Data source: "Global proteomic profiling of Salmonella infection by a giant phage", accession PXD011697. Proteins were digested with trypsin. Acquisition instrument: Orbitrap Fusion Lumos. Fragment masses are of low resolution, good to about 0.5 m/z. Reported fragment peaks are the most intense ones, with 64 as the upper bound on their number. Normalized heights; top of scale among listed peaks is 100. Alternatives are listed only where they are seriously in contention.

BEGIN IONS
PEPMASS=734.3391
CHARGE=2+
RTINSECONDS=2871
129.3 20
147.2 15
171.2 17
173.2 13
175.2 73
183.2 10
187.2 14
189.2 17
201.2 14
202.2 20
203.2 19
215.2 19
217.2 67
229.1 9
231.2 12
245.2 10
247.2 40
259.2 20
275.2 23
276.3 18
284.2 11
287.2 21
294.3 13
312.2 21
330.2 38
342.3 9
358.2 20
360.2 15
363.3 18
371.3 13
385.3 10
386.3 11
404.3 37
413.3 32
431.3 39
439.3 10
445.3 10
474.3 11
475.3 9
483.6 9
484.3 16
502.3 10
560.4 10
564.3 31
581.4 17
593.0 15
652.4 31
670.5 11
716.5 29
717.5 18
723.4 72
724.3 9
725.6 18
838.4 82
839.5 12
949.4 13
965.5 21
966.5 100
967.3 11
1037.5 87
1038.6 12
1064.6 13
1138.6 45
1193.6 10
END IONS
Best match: TDLTAQDAAW[+31.9898]STR (90%)
Modified residues: dioxidation on W10 | Monoisotopic mass: 1466.6638 Da | Precursor mass error: -0.1 ppm | Matched intensity: 60% | Backbone bonds with an ion: 10 of 12 | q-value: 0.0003 | Neutral mass: 1466.664 Da | Stretches of unproven order: T1-D2, S11-T12
Fragment assignments: 175.2 (y1); 189.2 (a2); 217.2 (b2); 259.2 (y2-17); 312.2 (b3-18); 330.2 (b3); 363.3 (y3); 413.3 (b4-18); 431.3 (b4); 474.3 (a5); 484.3 (b5-18); 502.3 (b5); 564.3 (y4-17); 581.4 (y4); 652.4 (y5); 723.4 (y6); 724.3 (y6 isotope); 725.6 (parent-18^2+); 838.4 (y7); 839.5 (y7 isotope); 949.4 (y8-17); 966.5 (y8); 967.3 (y8 isotope); 1037.5 (y9); 1038.6 (y9 isotope); 1138.6 (y10)